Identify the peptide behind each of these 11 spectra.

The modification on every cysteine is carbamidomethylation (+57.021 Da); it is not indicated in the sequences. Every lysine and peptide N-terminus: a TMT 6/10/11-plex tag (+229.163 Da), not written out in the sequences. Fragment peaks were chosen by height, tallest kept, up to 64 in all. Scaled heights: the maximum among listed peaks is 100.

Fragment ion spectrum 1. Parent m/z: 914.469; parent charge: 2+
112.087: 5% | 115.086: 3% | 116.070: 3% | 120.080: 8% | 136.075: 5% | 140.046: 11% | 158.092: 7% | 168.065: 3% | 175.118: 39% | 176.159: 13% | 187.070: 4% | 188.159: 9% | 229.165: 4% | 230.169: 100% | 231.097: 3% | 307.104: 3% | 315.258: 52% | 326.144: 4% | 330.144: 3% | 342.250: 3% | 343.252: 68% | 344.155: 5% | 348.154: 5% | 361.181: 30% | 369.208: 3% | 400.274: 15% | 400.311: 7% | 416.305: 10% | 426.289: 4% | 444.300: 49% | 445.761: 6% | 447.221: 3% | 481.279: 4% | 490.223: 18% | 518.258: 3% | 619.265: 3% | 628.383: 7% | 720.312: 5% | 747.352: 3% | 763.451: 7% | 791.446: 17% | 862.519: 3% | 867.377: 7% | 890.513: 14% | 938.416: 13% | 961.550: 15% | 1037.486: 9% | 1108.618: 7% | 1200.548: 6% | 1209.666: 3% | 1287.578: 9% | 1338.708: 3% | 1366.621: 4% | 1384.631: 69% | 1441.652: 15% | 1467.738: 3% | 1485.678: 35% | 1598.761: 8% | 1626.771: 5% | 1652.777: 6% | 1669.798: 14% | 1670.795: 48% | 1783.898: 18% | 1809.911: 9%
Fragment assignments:
y_1 +R: 175.118
y_3 +GE: 361.181
y_4 +E: 490.223
y_5 +E: 619.265
y_6 +T: 720.312
y_7 +F: 867.377
y_8 +A: 938.416
y_9 +V: 1037.486
y_10 +Y: 1200.548
y_11 +S: 1287.578
y_12 +P: 1384.631
y_13 +T: 1485.678
b_1 +I: 343.252
b_2 +T: 444.300
b_4 +PS: 628.383
b_5 +Y: 791.446
b_6 +V: 890.513
b_7 +A: 961.550
b_8 +F: 1108.618
b_9 +T: 1209.666
b_10 +E: 1338.708
b_11 +E: 1467.738
y_1-NH3: 158.092
y_3-NH3: 344.155
y_12-H2O: 1366.621
b_2-H2O: 426.289
a_1: 315.258
a_2: 416.305
a_5: 763.451
a_6: 862.519
internal EG: 187.070
internal TE: 231.097
internal PSY-H2O: 330.144
internal PSY: 348.154
internal PSYV: 447.221
internal PSYVA: 518.258
R-NH3 immonium: 112.087
F immonium: 120.080
Y immonium: 136.075
whole tag: 230.169
Proposed sequence: ITPSYVAFTEEGER
Chance of being right: 99%
Other candidates: none close

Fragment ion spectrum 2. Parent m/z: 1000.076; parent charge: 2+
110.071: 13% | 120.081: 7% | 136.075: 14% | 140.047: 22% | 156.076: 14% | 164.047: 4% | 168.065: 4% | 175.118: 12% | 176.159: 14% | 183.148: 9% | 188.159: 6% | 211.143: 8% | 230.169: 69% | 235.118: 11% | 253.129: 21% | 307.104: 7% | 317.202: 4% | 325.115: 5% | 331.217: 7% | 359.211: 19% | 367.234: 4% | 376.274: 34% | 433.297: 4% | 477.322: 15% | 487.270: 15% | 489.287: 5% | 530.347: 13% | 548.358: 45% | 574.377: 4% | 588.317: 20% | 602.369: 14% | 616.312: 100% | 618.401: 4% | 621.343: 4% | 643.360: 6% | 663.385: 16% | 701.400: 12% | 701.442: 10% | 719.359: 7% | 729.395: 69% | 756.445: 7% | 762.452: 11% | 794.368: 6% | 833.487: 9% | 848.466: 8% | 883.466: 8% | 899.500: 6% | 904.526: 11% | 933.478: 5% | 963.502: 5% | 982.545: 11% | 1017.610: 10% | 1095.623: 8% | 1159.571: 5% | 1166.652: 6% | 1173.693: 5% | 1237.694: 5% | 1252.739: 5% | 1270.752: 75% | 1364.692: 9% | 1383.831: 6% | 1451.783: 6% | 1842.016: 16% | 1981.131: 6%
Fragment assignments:
y_1 +K: 376.274
y_2 +T: 477.322
y_3 +A: 548.358
y_4 +D: 663.385
y_5 +V: 762.452
y_6 +A: 833.487
y_7 +A: 904.526
y_8 +L: 1017.610
y_10 +GV: 1173.693
y_11 +P: 1270.752
y_12 +I: 1383.831
b_1 +E: 359.211
b_2 +Q: 487.270
b_3 +E: 616.312
b_4 +I: 729.395
b_6 +PG: 883.466
b_7 +V: 982.545
b_8 +L: 1095.623
b_9 +A: 1166.652
b_10 +A: 1237.694
b_12 +VD: 1451.783
y_3-H2O: 530.347
y_11-H2O: 1252.739
a_1: 331.217
a_3: 588.317
a_4: 701.400
internal IP-CO: 183.148
internal IP: 211.143
internal IPGV: 367.234
whole tag: 230.169
Proposed sequence: EQEIPGVLAAVDATK
Chance of being right: 99%
Other candidates: none close

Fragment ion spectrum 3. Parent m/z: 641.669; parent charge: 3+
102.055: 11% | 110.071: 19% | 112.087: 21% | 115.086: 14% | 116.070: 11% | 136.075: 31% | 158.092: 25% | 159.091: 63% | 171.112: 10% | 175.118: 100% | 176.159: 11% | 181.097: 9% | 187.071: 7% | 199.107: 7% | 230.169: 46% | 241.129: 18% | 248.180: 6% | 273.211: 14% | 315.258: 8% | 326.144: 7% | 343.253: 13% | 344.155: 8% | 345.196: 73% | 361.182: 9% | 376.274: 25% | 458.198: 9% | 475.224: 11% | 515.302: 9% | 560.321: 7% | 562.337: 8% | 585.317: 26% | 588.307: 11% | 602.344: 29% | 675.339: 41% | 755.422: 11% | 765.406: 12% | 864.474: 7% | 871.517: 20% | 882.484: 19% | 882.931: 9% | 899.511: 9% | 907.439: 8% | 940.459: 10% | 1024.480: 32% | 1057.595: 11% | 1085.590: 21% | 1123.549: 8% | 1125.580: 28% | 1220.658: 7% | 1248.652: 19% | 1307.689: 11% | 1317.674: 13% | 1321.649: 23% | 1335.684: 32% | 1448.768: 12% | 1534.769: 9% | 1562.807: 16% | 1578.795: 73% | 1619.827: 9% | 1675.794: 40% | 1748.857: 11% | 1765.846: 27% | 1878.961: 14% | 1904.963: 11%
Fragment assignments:
y_1 +R: 175.118
y_3 +GE: 361.182
y_3(2+): 181.097
y_4 +N: 475.224
y_5 +L: 588.307
y_6 +S: 675.339
y_8 +WY: 1024.480
y_9 +V: 1123.549
y_11 +PT: 1321.649
y_13 +TR: 1578.795
b_1 +D: 345.196
b_3 +TR: 602.344
b_6 +PTV: 899.511
b_7 +W: 1085.590
b_8 +Y: 1248.652
b_9 +S: 1335.684
b_10 +L: 1448.768
b_11 +N: 1562.807
b_12 +G: 1619.827
y_1-NH3: 158.092
y_3-NH3: 344.155
y_4-NH3: 458.198
b_3-NH3: 585.317
b_6-NH3: 882.484
b_9-H2O: 1317.674
a_6: 871.517
a_7: 1057.595
a_8: 1220.658
a_9: 1307.689
internal PT-CO: 171.112
internal GE: 187.071
internal PT: 199.107
E immonium: 102.055
R-NH3 immonium: 112.087
Y immonium: 136.075
W immonium: 159.091
whole tag: 230.169
Proposed sequence: DTRPTVWYSLNGER
Chance of being right: 99%
Other candidates: none close

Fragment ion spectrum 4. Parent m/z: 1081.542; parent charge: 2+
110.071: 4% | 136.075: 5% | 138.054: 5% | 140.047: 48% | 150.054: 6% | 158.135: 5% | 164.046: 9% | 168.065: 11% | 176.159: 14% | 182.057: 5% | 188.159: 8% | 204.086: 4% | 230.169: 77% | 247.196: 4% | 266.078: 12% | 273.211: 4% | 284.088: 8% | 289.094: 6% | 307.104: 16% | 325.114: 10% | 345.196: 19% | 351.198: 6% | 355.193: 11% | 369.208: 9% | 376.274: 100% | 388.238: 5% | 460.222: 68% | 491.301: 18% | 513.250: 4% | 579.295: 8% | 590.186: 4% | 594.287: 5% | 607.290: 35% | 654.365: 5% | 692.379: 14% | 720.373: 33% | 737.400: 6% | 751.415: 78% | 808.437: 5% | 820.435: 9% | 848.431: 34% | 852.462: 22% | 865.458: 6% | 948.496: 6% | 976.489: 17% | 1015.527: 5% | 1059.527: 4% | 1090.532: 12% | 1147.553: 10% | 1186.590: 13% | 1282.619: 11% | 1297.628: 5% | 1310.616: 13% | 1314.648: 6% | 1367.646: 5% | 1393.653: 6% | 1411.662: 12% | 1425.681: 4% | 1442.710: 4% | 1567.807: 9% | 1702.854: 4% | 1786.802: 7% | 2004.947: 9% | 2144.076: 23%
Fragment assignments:
y_1 +K: 376.274
y_2 +D: 491.301
y_3 +Y: 654.365
y_4 +P: 751.415
y_5 +T: 852.462
y_6 +Y: 1015.527
y_8 +NG: 1186.590
y_9 +Q: 1314.648
y_10 +Q: 1442.710
y_12 +FL: 1702.854
b_1 +D: 345.196
b_2 +D: 460.222
b_3 +F: 607.290
b_4 +L: 720.373
b_5 +Q: 848.431
b_6 +Q: 976.489
b_7 +N: 1090.532
b_8 +G: 1147.553
b_9 +Y: 1310.616
b_10 +T: 1411.662
b_13 +PYD: 1786.802
y_9-NH3: 1297.628
y_10-NH3: 1425.681
b_10-H2O: 1393.653
a_3: 579.295
a_4: 692.379
a_5: 820.435
a_6: 948.496
a_9: 1282.619
Y immonium: 136.075
whole tag: 230.169
Proposed sequence: DDFLQQNGYTPYDK
Chance of being right: 99%
Other candidates: none close

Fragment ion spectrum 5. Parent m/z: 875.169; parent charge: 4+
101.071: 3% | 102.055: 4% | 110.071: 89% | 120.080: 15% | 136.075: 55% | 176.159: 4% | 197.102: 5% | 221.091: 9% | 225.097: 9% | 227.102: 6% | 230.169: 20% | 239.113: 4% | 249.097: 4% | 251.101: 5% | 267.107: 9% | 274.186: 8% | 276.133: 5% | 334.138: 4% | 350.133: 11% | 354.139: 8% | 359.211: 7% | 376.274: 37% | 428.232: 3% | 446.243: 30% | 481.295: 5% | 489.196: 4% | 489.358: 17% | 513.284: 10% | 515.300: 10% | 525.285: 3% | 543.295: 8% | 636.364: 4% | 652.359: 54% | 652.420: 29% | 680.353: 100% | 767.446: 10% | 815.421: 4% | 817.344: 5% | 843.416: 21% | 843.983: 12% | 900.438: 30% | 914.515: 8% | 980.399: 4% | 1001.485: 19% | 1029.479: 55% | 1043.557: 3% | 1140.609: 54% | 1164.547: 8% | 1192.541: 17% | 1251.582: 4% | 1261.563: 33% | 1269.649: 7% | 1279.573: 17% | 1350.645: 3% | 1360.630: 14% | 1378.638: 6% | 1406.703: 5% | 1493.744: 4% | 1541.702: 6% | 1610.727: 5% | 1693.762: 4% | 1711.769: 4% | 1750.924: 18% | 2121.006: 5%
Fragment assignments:
y_1 +K: 376.274
y_2 +L: 489.358
y_3 +Y: 652.420
y_4 +D: 767.446
y_5 +F: 914.515
y_6 +E: 1043.557
y_7 +P: 1140.609
y_8 +E: 1269.649
y_9 +H: 1406.703
y_10 +S: 1493.744
b_1 +E: 359.211
b_2 +S: 446.243
b_3 +P: 543.295
b_4 +H: 680.353
b_5 +Y: 843.416
b_6 +G: 900.438
b_7 +E: 1029.479
b_8 +Y: 1192.541
b_9 +S: 1279.573
b_10 +V: 1378.638
b_11 +Y: 1541.702
b_2-H2O: 428.232
b_3-H2O: 525.285
b_9-H2O: 1261.563
b_10-H2O: 1360.630
b_12-H2O: 1610.727
b_13-H2O: 1711.769
a_3: 515.300
a_4: 652.359
a_5: 815.421
a_7: 1001.485
a_8: 1164.547
a_9: 1251.582
a_10: 1350.645
internal SH-CO: 197.102
internal YG: 221.091
internal SH: 225.097
internal EP: 227.102
internal HE-CO: 239.113
internal HE-H2O: 249.097
internal YS: 251.101
internal HE: 267.107
internal FQ: 276.133
internal YGE: 350.133
internal SHE: 354.139
internal PEFD: 489.196
Q immonium: 101.071
E immonium: 102.055
H immonium: 110.071
F immonium: 120.080
Y immonium: 136.075
whole tag: 230.169
Proposed sequence: ESPHYGEYSVYSTFQSHEPEFDYLK
Chance of being right: 99%
Other candidates: none close

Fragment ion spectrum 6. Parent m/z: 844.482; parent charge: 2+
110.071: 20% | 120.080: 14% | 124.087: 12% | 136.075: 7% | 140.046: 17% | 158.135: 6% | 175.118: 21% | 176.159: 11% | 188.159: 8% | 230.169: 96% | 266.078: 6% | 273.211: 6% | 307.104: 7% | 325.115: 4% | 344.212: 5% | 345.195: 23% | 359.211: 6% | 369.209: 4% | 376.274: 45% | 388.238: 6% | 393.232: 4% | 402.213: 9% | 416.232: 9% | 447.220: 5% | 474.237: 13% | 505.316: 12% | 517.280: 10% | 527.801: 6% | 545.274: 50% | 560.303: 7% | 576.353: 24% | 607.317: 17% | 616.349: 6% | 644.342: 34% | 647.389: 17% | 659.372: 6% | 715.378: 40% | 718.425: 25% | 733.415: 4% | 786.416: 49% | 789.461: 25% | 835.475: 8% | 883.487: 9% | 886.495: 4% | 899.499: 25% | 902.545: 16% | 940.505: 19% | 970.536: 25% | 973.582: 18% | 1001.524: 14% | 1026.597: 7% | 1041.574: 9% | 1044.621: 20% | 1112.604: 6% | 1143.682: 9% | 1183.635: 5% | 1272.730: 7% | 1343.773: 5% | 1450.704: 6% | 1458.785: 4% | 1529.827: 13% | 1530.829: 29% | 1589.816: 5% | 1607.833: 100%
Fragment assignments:
y_1 +K: 376.274
y_2 +E: 505.316
y_3 +A: 576.353
y_4 +A: 647.389
y_5 +A: 718.425
y_6 +A: 789.461
y_7 +L: 902.545
y_8 +A: 973.582
y_9 +A: 1044.621
y_10 +V: 1143.682
y_11 +E: 1272.730
y_12 +A: 1343.773
b_1 +D: 345.195
b_2 +A: 416.232
b_3 +E: 545.274
b_4 +V: 644.342
b_5 +A: 715.378
b_6 +A: 786.416
b_7 +L: 899.499
b_8 +A: 970.536
b_9 +A: 1041.574
b_10 +A: 1112.604
a_2: 388.238
a_3: 517.280
a_4: 616.349
p-H2O(2+): 835.475
whole tag: 230.169
Proposed sequence: DAEVAALAAAAEK
Chance of being right: 99%
Other candidates: none close

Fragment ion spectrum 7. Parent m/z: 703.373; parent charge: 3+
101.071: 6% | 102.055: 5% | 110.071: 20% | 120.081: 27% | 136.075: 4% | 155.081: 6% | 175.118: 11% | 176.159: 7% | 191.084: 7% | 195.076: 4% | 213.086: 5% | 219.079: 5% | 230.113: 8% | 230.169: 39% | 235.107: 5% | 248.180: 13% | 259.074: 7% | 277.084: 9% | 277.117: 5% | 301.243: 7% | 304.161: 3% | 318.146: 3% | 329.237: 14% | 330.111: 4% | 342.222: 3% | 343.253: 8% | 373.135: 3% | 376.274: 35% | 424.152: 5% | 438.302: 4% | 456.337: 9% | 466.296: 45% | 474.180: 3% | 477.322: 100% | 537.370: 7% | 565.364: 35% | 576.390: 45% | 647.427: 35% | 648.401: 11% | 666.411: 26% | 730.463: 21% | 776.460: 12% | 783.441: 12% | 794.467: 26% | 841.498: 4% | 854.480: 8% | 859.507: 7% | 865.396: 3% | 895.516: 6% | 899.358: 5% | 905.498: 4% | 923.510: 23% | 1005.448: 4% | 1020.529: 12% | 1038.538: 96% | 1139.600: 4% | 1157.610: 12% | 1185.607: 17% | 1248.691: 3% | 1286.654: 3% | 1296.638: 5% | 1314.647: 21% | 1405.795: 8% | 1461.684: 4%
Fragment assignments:
y_1 +K: 376.274
y_2 +T: 477.322
y_3 +V: 576.390
y_4 +A: 647.427
b_1 +V: 329.237
b_2 +H: 466.296
b_3 +V: 565.364
b_4 +T: 666.411
b_5 +Q: 794.467
b_6 +E: 923.510
b_7 +D: 1038.538
b_8 +F: 1185.607
b_9 +E: 1314.647
b_10 +M(ox): 1461.684
y_5-CH4SO: 730.463
y_6-CH4SO: 859.507
b_4-H2O: 648.401
b_5-H2O: 776.460
b_6-H2O: 905.498
b_7-H2O: 1020.529
b_9-H2O: 1296.638
a_1: 301.243
a_2: 438.302
a_3: 537.370
a_6: 895.516
a_8: 1157.610
a_9: 1286.654
internal M(ox)A-CO: 191.084
internal M(ox)A: 219.079
internal TQ: 230.113
internal EM(ox)-H2O: 259.074
internal EM(ox): 277.084
internal FE: 277.117
internal M(ox)AV: 318.146
internal QED: 373.135
internal FEM(ox): 424.152
internal TQED: 474.180
Q immonium: 101.071
E immonium: 102.055
H immonium: 110.071
F immonium: 120.081
whole tag: 230.169
Proposed sequence: VHVTQEDFEM(ox)AVTK
Chance of being right: 99%
Other candidates: none close

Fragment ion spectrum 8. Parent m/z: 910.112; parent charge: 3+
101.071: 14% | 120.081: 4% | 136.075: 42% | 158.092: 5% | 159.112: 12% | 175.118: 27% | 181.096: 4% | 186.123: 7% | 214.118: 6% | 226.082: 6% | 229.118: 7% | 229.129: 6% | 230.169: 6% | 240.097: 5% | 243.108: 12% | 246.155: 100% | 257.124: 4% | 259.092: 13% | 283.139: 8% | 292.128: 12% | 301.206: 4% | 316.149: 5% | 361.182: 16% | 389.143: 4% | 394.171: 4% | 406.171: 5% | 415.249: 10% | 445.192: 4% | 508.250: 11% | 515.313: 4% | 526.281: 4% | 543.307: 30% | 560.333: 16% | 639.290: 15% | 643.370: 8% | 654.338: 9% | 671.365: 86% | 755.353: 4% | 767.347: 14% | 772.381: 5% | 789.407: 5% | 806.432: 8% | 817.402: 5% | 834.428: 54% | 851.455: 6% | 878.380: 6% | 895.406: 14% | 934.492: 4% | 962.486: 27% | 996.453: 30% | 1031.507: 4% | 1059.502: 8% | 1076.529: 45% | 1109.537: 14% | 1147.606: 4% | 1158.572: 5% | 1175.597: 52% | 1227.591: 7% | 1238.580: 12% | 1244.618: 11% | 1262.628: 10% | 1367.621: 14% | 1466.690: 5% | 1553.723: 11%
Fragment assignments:
y_1 +R: 175.118
y_2 +A: 246.155
y_3 +D: 361.182
y_3(2+): 181.096
y_4 +F: 508.250
y_5 +M: 639.290
y_6 +Q: 767.347
y_7 +Q: 895.406
y_8 +T: 996.453
y_9 +L: 1109.537
y_10 +E: 1238.580
y_11 +E: 1367.621
y_12 +V: 1466.690
y_13 +S: 1553.723
b_1 +A: 301.206
b_2 +N: 415.249
b_3 +Q: 543.307
b_4 +Q: 671.365
b_5 +Y: 834.428
b_6 +Q: 962.486
b_7 +N: 1076.529
b_8 +V: 1175.597
b_9 +S: 1262.628
y_1-NH3: 158.092
y_2-NH3: 229.129
y_7-NH3: 878.380
b_3-NH3: 526.281
b_4-NH3: 654.338
b_5-NH3: 817.402
b_7-NH3: 1059.502
b_8-NH3: 1158.572
b_9-H2O: 1244.618
a_3: 515.313
a_4: 643.370
a_5: 806.432
a_6: 934.492
a_8: 1147.606
internal NV-CO: 186.123
internal NV: 214.118
internal VE: 229.118
internal NQ: 243.108
internal QQ: 257.124
internal EE: 259.092
internal QY: 292.128
internal SVE: 316.149
internal YQN: 406.171
internal SVEE: 445.192
Q immonium: 101.071
F immonium: 120.081
Y immonium: 136.075
whole tag: 230.169
Proposed sequence: ANQQYQNVSVEELTQQMFDAR
Chance of being right: 99%
Other candidates: none close

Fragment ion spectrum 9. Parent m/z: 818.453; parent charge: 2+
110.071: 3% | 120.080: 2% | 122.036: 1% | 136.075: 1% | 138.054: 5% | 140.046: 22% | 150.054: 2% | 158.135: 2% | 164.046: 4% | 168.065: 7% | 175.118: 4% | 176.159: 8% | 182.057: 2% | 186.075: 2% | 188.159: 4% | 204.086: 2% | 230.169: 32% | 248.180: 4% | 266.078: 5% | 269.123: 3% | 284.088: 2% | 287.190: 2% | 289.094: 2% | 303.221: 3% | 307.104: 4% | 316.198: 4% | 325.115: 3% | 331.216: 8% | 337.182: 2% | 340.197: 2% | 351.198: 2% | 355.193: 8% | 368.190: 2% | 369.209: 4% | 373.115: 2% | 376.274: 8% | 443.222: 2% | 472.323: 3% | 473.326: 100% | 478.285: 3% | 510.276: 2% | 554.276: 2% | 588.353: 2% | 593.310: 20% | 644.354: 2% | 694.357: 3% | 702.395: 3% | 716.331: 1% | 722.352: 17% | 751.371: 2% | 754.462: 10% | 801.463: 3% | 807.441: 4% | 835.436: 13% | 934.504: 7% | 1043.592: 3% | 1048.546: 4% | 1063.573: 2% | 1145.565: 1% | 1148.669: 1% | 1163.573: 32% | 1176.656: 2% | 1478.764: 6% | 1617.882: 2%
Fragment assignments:
y_1 +K: 376.274
y_2 +P: 473.326
y_3 +D: 588.353
y_4 +N: 702.395
y_5 +V: 801.463
y_7 +EI: 1043.592
b_1 +T: 331.216
b_2 +F: 478.285
b_3 +D: 593.310
b_4 +E: 722.352
b_5 +I: 835.436
b_6 +V: 934.504
b_7 +N: 1048.546
b_8 +D: 1163.573
b_8-H2O: 1145.565
a_1: 303.221
a_4: 694.357
a_5: 807.441
F immonium: 120.080
whole tag: 230.169
Proposed sequence: TFDEIVNDPK
Chance of being right: 99%
Other candidates: none close

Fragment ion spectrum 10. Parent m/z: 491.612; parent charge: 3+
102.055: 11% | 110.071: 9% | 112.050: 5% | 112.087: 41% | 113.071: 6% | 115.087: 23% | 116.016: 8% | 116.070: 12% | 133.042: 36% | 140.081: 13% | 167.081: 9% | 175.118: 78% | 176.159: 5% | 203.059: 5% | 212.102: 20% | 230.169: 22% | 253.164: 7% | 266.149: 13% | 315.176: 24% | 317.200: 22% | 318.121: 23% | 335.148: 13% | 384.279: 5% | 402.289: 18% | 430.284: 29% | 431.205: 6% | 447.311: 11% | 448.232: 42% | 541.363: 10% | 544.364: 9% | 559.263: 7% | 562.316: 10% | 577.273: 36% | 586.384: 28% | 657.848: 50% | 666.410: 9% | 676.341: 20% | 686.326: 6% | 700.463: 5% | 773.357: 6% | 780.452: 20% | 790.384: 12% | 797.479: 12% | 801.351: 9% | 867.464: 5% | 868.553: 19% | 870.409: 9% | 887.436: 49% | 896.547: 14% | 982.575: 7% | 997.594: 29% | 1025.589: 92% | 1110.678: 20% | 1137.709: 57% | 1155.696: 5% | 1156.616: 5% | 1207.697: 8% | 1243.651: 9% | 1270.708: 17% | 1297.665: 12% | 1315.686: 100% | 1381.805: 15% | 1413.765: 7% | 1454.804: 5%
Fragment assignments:
y_1 +R: 175.118
y_2 +C: 335.148
y_3 +L: 448.232
y_4 +E: 577.273
y_5 +V: 676.341
y_6 +N: 790.384
y_7 +P: 887.436
y_9 +IR: 1156.616
b_1 +S: 317.200
b_2 +I: 430.284
b_3 +R: 586.384
b_5 +PN: 797.479
b_6 +V: 896.547
b_7 +E: 1025.589
y_2-NH3: 318.121
y_3-NH3: 431.205
y_4-H2O: 559.263
y_6-NH3: 773.357
y_7-NH3: 870.409
b_4-NH3: 666.410
b_5-NH3: 780.452
a_2: 402.289
a_6: 868.553
a_7: 997.594
internal PN: 212.102
E immonium: 102.055
R-NH3 immonium: 112.087
C(cam) immonium: 133.042
whole tag: 230.169
Proposed sequence: SIRPNVELCR
Chance of being right: 99%
Other candidates: none close

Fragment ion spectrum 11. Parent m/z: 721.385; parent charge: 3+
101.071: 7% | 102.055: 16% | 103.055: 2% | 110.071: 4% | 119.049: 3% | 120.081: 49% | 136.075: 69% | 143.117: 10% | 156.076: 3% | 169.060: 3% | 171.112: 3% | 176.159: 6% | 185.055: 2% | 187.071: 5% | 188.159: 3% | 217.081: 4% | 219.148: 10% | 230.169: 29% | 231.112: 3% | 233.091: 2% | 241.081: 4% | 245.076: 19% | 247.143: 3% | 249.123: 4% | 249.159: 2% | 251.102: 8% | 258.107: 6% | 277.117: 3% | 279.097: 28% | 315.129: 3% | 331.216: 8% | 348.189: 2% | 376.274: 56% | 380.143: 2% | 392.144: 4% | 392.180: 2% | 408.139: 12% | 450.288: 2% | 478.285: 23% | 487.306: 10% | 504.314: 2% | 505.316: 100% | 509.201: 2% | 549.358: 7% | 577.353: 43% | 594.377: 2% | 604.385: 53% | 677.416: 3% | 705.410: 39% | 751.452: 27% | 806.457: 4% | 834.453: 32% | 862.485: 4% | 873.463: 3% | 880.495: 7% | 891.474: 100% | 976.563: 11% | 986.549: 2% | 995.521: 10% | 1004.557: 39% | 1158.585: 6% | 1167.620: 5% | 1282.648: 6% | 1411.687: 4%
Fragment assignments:
y_1 +K: 376.274
y_2 +E: 505.316
y_3 +V: 604.385
y_4 +F: 751.452
y_5 +E: 880.495
y_6 +D: 995.521
y_7 +Y: 1158.585
b_1 +T: 331.216
b_2 +F: 478.285
b_3 +V: 577.353
b_4 +Q: 705.410
b_5 +E: 834.453
b_6 +G: 891.474
b_7 +I: 1004.557
b_8 +Y: 1167.620
b_9 +D: 1282.648
b_10 +E: 1411.687
y_2-H2O: 487.306
y_5-H2O: 862.485
b_6-H2O: 873.463
b_7-H2O: 986.549
a_2: 450.288
a_3: 549.358
a_4: 677.416
a_5: 806.457
a_7: 976.563
internal GI-CO: 143.117
internal EG-H2O: 169.060
internal GI: 171.112
internal EG: 187.071
internal DE-CO: 217.081
internal FV-CO: 219.148
internal DE: 245.076
internal FV: 247.143
internal EF-CO: 249.123
internal YD-CO: 251.102
internal QE: 258.107
internal EF: 277.117
internal YD: 279.097
internal QEG: 315.129
internal DEF: 392.144
internal IYD: 392.180
internal YDE: 408.139
Q immonium: 101.071
E immonium: 102.055
F immonium: 120.081
Y immonium: 136.075
whole tag: 230.169
Proposed sequence: TFVQEGIYDEFVEK
Chance of being right: 99%
Other candidates: none close

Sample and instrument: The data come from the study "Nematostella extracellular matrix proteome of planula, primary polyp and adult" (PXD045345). The sample is from Nematostella vectensis. Digestion was done with trypsin. Spectra were acquired on Q Exactive.